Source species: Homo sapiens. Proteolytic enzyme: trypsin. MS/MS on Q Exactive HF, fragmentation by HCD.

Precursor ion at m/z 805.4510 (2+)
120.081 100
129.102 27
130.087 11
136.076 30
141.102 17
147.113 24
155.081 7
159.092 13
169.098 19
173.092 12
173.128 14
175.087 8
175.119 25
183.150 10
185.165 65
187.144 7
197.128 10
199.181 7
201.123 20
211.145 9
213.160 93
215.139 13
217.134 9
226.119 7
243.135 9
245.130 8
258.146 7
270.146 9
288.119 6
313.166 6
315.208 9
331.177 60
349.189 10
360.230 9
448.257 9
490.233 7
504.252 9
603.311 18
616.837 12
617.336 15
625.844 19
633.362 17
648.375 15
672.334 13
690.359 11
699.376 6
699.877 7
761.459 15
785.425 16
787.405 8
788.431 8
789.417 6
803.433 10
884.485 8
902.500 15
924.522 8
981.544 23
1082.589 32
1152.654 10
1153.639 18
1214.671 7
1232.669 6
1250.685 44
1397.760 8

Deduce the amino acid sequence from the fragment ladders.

A precursor at m/z 805.4510 with charge 2+ means a neutral mass of 1608.887 Da.

y-ion series, C-terminus onward, starting at 19.018 (water plus a proton):
y1 147.113: +128.095 = K
y? 349.189: +202.076 = a gap consistent with A + M, or D + S, or T + T
y? 448.257: +99.068 = V
y? 648.375: +200.118 = a gap consistent with L/I + S, or T + V
y? 761.459: +113.084 = L/I
y? 924.522: +163.063 = Y
y? 981.544: +57.022 = G
y? 1082.589: +101.045 = T
y? 1153.639: +71.050 = A
y? 1250.685: +97.046 = P
y? 1397.760: +147.075 = F
The gap from the last y ion to the whole peptide (MH+) is 212.13, which corresponds to a gap consistent with L/I + V

b-ion ladder, read starting at the N-terminus, from a single proton (1.007):
b2 213.160: +212.153 = a gap consistent with L/I + V
b3 360.230: +147.070 = F

Partial sequence: [gap 212.153]FPATGYL[gap 200.118]V[gap 202.076]K. Read L as L or I.

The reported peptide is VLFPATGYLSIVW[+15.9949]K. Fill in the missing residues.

The gap of 212.153 is VL, calculated 212.152.
The gap of 200.118 is SI, calculated 200.116.
The gap of 202.076 is W[+15.9949], calculated 202.074.
Peptide mass: 1608.892 Da (calculated).

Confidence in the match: good
Marked peaks: y1 147.113, y2 349.189, y3 448.257, y5 648.375, y6 761.459, y7 924.522, y8 981.544, y9 1082.589, y10 1153.639, y11 1250.685, y11++ 625.844, y12 1397.760, y12++ 699.376, b2 213.160, b3 360.230, y1-H2O 129.102, y1-NH3 130.087, y2-H2O 331.177, y11-H2O 1232.669, y11-H2O++ 616.837, y11-NH3++ 617.336, a2 185.165, internal PA-CO 141.102, internal AT-H2O 155.081, internal PA 169.098, internal AT 173.092, internal LS-CO 173.128, internal LS 201.123, internal FP-CO 217.134, internal FP 245.130, internal PAT 270.146, internal PATGY 490.233, F immonium 120.081, Y immonium 136.076, W immonium 159.092, y12++ iso1 699.877